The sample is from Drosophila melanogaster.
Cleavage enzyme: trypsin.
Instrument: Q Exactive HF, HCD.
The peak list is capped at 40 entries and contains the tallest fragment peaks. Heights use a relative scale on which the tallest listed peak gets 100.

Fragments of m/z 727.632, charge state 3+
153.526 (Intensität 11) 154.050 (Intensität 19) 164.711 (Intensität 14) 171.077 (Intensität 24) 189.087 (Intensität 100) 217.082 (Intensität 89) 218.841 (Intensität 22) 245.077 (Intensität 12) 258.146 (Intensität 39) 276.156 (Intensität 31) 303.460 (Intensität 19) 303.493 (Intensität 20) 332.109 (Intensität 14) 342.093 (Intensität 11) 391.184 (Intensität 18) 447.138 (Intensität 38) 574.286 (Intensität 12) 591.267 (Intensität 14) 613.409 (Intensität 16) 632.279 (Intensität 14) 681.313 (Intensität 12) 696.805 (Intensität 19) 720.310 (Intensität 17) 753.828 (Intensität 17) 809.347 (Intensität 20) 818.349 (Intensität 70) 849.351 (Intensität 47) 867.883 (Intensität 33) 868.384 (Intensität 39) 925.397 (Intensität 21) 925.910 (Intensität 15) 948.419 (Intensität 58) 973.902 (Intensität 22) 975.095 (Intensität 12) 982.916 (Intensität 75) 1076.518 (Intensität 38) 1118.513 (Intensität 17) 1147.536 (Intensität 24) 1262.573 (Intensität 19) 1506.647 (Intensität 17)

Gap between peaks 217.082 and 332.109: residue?
It works out to 115.027, which fits aspartate (D) (residue mass 115.027).

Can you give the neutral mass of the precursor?
The neutral mass is 2179.874 Da, from (m/z − 1.00728) × 3.

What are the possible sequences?
1. SEDDVEDEDAKVEEAEDEK, probability 0.99

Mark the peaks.
  189.087 a2
  217.082 b2
  245.077 internal ED
  258.146 y2-18
  276.156 y2
  332.109 b3
  391.184 y3
  447.138 b4
  574.286 y10^2
  591.267 y5
  720.310 y6
  753.828 y13^2
  809.347 y14-18^2
  818.349 y14^2
  849.351 y7
  867.883 y15^2
  868.384 y15^2+i
  925.397 y16^2
  948.419 y8
  973.902 y17-18^2
  982.916 y17^2
  1076.518 y9
  1262.573 y11
  1506.647 y13

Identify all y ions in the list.
y2, y3, y5, y6, y7, y8, y9, y10, y11, y13, y14, y15, y16 and y17.

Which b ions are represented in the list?
b2, b3 and b4.